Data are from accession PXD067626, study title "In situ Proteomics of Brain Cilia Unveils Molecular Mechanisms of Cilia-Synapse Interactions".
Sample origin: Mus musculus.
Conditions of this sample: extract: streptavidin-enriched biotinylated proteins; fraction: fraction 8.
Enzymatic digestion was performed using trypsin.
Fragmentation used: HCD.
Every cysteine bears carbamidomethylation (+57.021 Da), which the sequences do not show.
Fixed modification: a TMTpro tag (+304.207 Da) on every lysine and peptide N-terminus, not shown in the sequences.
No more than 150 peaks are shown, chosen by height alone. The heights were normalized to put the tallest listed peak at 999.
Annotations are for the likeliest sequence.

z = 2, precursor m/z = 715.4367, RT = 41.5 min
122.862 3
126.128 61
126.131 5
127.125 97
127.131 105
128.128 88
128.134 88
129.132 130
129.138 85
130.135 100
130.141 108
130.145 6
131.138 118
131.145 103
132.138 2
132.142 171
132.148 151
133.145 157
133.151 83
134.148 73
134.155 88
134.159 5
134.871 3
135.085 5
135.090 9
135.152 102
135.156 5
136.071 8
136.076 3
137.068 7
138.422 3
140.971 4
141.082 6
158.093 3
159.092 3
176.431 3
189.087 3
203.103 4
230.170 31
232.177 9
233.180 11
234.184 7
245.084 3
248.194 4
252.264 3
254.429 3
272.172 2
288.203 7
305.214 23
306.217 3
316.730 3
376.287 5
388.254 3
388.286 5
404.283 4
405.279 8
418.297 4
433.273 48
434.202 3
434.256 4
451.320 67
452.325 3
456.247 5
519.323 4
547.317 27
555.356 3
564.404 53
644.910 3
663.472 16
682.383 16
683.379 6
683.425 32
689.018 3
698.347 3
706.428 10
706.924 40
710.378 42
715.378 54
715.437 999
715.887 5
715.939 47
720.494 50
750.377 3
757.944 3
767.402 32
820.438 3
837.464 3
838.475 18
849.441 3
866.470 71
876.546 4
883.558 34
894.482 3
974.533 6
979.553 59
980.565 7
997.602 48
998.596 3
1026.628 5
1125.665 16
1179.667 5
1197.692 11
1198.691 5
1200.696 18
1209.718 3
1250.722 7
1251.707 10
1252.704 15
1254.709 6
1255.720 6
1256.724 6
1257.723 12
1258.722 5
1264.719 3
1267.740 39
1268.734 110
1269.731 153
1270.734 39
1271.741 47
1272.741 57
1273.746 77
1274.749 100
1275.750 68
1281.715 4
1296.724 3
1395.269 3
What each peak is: 451.320 y1, 564.404 y2, 663.472 y3, 720.494 y4, 883.558 y5, 997.602 y6, 433.273 b1, 547.317 b2, 710.378 b3, 767.402 b4, 866.470 b5, 979.553 b6, 750.377 b4-17, 849.441 b5-17, 405.279 a1, 519.323 a2, 682.383 a3, 838.475 a5, 706.428 parent-18^2+, 706.924 parent-17^2+, 715.437 parent^2+, 434.202 NYGV internal, 136.076 Imm-Y, 305.214 tag ion, 126.128 reporter ion, 126.131 reporter ion, 127.125 reporter ion, 127.131 reporter ion, 128.128 reporter ion, 128.134 reporter ion, 129.132 reporter ion, 129.138 reporter ion, 130.135 reporter ion, 130.141 reporter ion, 130.145 reporter ion, 131.138 reporter ion, 131.145 reporter ion, 132.138 reporter ion, 132.142 reporter ion, 132.148 reporter ion, 133.145 reporter ion, 133.151 reporter ion, 134.148 reporter ion, 134.155 reporter ion, 134.159 reporter ion, 135.152 reporter ion, 135.156 reporter ion, 306.217 tag ion 13C, 452.325 y1 13C, 715.939 parent^2+ 13C
Best match: QNYGVLK - 0.99
Molecular formula: C53[13C]14H110N12[15N]4O17 | Theoretical neutral mass: 1428.8586 Da | Mass error: +0.2 ppm | Intensity explained: 76% | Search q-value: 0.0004 | Protein match: Peroxiredoxin-2 (Prdx2, Q61171) | Residues: 113-119 | Species: Mus musculus | Peptide ends: one end was not made by the enzyme | Order not fixed by the main ion series: none